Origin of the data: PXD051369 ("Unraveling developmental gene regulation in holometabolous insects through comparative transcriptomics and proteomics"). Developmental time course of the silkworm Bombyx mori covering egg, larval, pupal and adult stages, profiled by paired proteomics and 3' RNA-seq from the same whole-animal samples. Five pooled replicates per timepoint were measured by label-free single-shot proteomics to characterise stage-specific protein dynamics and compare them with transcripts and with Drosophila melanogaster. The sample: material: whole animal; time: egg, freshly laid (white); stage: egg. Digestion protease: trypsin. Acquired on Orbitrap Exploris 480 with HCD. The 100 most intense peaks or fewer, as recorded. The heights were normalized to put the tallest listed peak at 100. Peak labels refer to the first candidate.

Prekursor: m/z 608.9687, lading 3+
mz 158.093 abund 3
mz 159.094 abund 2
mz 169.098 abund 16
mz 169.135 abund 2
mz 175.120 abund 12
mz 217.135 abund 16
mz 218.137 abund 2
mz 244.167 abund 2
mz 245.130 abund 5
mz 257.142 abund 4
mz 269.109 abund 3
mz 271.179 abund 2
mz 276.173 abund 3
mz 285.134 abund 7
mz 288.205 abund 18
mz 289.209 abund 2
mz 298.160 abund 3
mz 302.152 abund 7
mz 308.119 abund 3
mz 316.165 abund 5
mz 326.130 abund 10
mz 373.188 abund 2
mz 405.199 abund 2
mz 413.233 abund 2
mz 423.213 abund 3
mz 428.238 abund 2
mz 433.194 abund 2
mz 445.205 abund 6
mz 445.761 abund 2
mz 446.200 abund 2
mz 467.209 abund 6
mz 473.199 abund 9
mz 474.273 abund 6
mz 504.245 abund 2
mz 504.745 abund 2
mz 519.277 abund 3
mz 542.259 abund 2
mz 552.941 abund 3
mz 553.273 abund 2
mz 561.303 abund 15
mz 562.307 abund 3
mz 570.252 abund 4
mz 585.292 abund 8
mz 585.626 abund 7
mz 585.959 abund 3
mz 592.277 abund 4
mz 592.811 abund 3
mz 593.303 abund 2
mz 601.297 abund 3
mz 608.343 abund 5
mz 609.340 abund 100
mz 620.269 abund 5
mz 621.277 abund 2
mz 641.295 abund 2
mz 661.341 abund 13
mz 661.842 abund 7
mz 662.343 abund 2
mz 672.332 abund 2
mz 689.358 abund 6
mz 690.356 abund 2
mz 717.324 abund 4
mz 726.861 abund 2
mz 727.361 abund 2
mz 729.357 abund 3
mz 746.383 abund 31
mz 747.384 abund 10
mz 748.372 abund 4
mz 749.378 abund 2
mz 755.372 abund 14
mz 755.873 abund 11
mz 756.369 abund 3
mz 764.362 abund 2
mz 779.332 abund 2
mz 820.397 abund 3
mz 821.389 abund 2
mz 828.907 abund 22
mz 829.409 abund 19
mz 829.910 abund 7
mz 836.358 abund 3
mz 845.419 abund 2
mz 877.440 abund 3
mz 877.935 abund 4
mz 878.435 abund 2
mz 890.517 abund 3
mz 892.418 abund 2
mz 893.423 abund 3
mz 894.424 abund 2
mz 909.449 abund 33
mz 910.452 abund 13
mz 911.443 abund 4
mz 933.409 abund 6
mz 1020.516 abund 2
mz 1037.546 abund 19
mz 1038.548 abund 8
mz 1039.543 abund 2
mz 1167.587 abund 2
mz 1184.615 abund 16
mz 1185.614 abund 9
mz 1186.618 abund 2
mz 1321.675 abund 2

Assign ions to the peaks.
175.120 y1 +R; 288.205 y2 +I; 474.273 y4 +GE; 561.303 y5 +S; 689.358 y6 +Q; 746.383 y7 +G; 909.449 y8 +Y; 1037.546 y9 +K; 519.277 y9²⁺; 1184.615 y10 +F; 592.811 y10²⁺; 1321.675 y11 +H; 661.341 y11²⁺; 726.861 y12²⁺ +M; 755.372 y13²⁺ +G; 828.907 y14²⁺ +F; 552.941 y14³⁺; 877.440 y15²⁺ +P; 585.292 y15³⁺; 169.098 b2 +AP; 316.165 b3 +F; 373.188 b4 +G; 641.295 b6 +MH; 158.093 y1-NH3; 271.179 y2-NH3; 672.332 y6-NH3; 729.357 y7-NH3; 892.418 y8-NH3; 1020.516 y9-NH3; 1167.587 y10-NH3; 820.397 y14-NH3²⁺; 298.160 b3-H2O; 217.135 int PF-CO; 245.130 int PF; 257.142 int HF-CO; 269.109 int MH; 276.173 int FK; 285.134 int HF; 302.152 int PFG; 326.130 int GMH; 413.233 int HFK; 433.194 int PFGM; 473.199 int FGMH; 570.252 int PFGMH; 717.324 int PFGMHF; 218.137 int PF-CO iso1; 289.209 y2 iso1; 553.273 y14³⁺ iso1; 562.307 y5 iso1; 585.626 y15³⁺ iso1; 585.959 y15³⁺ iso2; 661.842 y11²⁺ iso1; 662.343 y11²⁺ iso2; 690.356 y6 iso1; 727.361 y12²⁺ iso1; 747.384 y7 iso1; 755.873 y13²⁺ iso1; 756.369 y13²⁺ iso2; 829.409 y14²⁺ iso1; 829.910 y14²⁺ iso2; 877.935 y15²⁺ iso1; 878.435 y15²⁺ iso2; 910.452 y8 iso1; 1038.548 y9 iso1; 1039.543 y9 iso2; 1185.614 y10 iso1; 1186.618 y10 iso2

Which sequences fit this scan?
APFGMHFKYGQSGEIR
How sure: 0.99